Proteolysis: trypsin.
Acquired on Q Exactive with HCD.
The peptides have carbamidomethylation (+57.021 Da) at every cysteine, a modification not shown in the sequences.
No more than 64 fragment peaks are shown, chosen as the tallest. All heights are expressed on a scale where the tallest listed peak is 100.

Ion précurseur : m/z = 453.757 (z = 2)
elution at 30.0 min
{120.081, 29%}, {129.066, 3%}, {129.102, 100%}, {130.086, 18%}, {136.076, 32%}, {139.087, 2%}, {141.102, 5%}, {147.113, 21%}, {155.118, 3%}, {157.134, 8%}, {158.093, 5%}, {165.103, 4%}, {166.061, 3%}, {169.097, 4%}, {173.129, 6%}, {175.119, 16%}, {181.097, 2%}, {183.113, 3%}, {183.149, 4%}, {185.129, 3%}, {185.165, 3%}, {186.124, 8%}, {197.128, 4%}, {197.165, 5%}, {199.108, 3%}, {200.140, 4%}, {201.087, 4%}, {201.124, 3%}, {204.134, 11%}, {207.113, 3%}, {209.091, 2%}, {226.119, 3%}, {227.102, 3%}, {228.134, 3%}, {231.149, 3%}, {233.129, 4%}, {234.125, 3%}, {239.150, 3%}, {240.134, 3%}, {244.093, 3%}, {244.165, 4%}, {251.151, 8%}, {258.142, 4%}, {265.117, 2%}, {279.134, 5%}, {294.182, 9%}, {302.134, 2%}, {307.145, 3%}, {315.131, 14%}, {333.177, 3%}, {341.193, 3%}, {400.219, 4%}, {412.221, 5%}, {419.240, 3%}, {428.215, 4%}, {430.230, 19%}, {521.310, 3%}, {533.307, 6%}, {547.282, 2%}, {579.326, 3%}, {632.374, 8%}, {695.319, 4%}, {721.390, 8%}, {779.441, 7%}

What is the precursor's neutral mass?
Result 905.499 Da; calc: (m/z − 1.00728) × 2.

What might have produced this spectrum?
GKAENLFK
Match confidence: 0.98

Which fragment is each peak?
120.08 (Imm-F), 129.10 (y1-H2O), 130.09 (y1-NH3), 147.11 (y1), 169.10 (b2-NH3), 186.12 (b2), 239.15 (b3-H2O), 240.13 (b3-NH3), 294.18 (y2), 315.13 (internal AEN), 428.22 (internal AENL), 521.31 (y4), 721.39 (y6)

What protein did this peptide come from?
dTTP/UTP pyrophosphatase (TDE_2348, Q73K74), residues 51 to 58.

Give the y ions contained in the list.
y1, y2, y4 and y6.